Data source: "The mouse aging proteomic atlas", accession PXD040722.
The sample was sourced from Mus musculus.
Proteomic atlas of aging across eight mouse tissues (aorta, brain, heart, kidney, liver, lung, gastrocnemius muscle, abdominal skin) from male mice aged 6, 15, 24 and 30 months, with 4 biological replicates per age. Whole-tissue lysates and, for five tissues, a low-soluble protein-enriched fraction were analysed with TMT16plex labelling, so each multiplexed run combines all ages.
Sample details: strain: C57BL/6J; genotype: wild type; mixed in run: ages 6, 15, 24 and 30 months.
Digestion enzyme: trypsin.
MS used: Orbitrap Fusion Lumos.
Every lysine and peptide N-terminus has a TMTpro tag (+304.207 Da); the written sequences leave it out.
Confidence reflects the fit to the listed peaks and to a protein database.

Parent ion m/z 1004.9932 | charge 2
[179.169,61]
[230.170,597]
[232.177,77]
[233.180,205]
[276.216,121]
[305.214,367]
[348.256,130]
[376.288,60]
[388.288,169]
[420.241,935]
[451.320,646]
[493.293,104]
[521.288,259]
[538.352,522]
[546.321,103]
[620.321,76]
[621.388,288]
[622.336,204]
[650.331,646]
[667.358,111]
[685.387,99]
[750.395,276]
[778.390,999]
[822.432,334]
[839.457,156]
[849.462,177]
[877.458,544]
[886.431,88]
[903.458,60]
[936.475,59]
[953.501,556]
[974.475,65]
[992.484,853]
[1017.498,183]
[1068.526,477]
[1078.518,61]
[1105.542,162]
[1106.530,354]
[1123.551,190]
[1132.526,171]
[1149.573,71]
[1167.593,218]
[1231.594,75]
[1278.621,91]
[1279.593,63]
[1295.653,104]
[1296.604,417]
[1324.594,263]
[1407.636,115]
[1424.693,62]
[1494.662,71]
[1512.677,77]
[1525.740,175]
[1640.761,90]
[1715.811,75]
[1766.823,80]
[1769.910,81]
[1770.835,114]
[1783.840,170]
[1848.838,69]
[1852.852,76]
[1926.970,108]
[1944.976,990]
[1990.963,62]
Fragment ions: {"tag ion": 305.214, "b1": 420.241, "y1": 451.320, "a2": 493.293, "b2": 521.288, "y2": 538.352, "y3-CH4SO": 621.388, "a3": 622.336, "b3": 650.331, "y3": 685.387, "a4": 750.395, "b4": 778.390, "y4-CH4SO": 839.457, "a5": 849.462, "b5": 877.458, "y4-NH3": 886.431, "y4": 903.458, "y5-CH4SO": 953.501, "b6-H2O": 974.475, "b6": 992.484, "y5": 1017.498, "y6-CH4SO": 1068.526, "b7": 1106.530, "y6": 1132.526, "y7-CH4SO": 1167.593, "y7": 1231.594, "y8-CH4SO": 1295.653, "a8": 1296.604, "b8": 1324.594, "b9-CH4SO": 1407.636, "y9-CH4SO": 1424.693, "b10-CH4SO": 1494.662, "y10-CH4SO": 1525.740}
First choice: DTEQVDNW[+31.9898]M[+15.9949]SK (probable)
Modified residues: dioxidation on W8 and oxidation on M9
Elemental formula: C72[13C]14H135N17[15N]4O31S
Monoisotopic mass: 2007.9705 Da
Mass error: +0.7 ppm
Bonds covered: 10 of 10
Residues the ladder does not order: none